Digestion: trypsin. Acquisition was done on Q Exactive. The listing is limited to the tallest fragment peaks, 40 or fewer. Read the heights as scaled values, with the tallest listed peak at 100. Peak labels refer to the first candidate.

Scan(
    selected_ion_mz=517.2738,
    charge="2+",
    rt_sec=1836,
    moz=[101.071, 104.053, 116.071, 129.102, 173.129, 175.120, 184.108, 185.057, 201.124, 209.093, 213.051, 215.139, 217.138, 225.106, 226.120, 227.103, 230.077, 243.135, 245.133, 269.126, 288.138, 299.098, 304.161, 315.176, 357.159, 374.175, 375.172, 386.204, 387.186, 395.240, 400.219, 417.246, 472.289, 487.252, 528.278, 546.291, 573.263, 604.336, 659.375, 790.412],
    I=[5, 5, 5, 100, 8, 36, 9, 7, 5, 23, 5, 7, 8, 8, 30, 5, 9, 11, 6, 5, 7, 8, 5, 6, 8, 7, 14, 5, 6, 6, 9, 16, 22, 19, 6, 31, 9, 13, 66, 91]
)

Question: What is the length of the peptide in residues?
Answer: A total of 8 residues.

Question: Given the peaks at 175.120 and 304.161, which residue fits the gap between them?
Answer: The step is 129.041; glutamate (E) has residue mass 129.043 and matches it.

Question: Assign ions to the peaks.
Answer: 175.120 is y1 +R; 304.161 is y2 +E; 417.246 is y3 +L; 546.291 is y4 +E; 659.375 is y5 +I; 790.412 is y6 +M; 375.172 is b3 +DKM; 400.219 is y3-17; 528.278 is y4-18; 226.120 is b2-18; 227.103 is b2-17; 357.159 is b3-18; 215.139 is int IE-28; 217.138 is int MI-28; 243.135 is int IE; 245.133 is int MI; 374.175 is int MIE; 104.053 is immonium M

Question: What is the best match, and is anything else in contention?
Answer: DKMIELER
Estimated confidence: 99%

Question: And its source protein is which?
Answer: ArgE/DapE family peptidase (HMPREF9195_02074, A0AA87TE75, Treponema medium), residues 16 to 23.

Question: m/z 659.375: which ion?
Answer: The signal at m/z 659.375 corresponds to y5, namely the last 5 residues (IELER), charge 1+.

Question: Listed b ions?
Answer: b3.

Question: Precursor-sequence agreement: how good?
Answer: The theoretical m/z is 517.2710, which gives an error of +5.5 ppm.